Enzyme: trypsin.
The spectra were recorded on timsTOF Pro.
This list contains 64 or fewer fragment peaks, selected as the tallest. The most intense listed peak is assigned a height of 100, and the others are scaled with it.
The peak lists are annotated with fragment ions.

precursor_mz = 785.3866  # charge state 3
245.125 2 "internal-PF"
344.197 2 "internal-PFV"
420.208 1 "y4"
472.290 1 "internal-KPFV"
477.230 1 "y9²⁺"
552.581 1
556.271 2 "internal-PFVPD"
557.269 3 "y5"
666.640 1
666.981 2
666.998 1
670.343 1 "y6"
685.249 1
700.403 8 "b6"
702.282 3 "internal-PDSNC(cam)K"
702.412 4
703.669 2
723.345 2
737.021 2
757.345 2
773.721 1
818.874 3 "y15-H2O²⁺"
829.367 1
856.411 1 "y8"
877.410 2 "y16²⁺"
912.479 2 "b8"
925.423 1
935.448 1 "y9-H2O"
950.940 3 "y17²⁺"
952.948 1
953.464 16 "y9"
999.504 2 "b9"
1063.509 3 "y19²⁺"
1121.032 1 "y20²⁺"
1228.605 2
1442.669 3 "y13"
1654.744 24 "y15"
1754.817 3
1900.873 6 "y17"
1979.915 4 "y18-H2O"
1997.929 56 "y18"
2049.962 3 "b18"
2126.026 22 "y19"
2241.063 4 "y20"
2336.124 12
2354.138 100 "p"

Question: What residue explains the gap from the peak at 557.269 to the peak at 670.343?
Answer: Between the peaks lies a gap of 113.074, matching leucine or isoleucine (L/I), for which the residue mass is 113.084.

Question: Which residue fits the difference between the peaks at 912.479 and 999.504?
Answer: A difference of 87.025 is observed; it matches serine (S), residue mass 87.032.

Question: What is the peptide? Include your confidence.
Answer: IDKPFVPDSNC(cam)KPGEIHDGTK - 0.99